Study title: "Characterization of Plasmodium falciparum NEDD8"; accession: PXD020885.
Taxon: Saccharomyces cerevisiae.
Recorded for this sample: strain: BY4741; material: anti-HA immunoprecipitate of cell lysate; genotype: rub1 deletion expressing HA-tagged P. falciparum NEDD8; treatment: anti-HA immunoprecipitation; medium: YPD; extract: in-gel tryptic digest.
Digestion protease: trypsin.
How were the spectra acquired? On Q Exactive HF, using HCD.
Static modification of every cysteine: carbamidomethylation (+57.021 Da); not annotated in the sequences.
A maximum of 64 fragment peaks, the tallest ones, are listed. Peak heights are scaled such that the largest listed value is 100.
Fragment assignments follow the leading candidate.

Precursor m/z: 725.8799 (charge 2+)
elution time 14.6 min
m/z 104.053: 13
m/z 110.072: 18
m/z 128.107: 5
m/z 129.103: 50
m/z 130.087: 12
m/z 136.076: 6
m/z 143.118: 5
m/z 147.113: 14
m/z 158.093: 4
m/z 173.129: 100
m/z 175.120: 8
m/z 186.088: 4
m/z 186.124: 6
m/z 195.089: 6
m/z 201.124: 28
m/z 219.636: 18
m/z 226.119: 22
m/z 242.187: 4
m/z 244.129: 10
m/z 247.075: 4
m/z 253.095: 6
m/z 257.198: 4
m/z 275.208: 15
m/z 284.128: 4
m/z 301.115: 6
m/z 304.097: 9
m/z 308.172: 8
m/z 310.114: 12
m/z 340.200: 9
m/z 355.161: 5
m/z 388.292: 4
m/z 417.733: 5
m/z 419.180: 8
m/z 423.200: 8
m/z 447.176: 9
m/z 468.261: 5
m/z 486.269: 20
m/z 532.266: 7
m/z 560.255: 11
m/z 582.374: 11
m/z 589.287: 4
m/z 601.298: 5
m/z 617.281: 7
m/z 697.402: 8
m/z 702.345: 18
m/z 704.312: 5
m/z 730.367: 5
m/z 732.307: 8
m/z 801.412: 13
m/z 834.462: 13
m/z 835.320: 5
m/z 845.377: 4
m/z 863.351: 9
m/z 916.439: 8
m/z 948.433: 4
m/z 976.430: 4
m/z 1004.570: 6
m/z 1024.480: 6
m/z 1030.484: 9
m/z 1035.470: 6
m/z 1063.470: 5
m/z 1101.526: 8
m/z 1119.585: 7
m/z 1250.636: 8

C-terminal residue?
Lysine, written K.

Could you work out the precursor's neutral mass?
Evaluating 2 × (m/z − 1.00728) gives 1449.745 Da.

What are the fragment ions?
147.113 is y1 +K, 275.208 is y2 +K, 388.292 is y3 +I, 582.374 is y5 +GH, 697.402 is y6 +D, 834.462 is y7 +H, 417.733 is y7 2+, 1004.570 is y9 +GI, 1119.585 is y10 +D, 1250.636 is y11 +M, 201.124 is b2 +SI, 1063.470 is b10, 129.103 is y1-H2O, 130.087 is y1-NH3, 257.198 is y2-H2O, 340.200 is y6-H2O 2+, 173.129 is a2, 1035.470 is a10, 195.089 is internal-GH, 242.187 is internal-IK, 247.075 is internal-MD, 253.095 is internal-HD, 304.097 is internal-MDG, 308.172 is internal-GIH, 310.114 is internal-HDG, 423.200 is internal-DGIH, 447.176 is internal-HDGH, 104.053 is imm M, 110.072 is imm H

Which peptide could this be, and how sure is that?
SIMDGIHDGHIKK
Certainty: near certain

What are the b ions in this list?
b2 and b10.

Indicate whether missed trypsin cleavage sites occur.
The enzyme failed to cut after K12, giving a count of 1.

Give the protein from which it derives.
Fatty acid synthase subunit beta (FAS1, P07149), residues 1072 to 1084.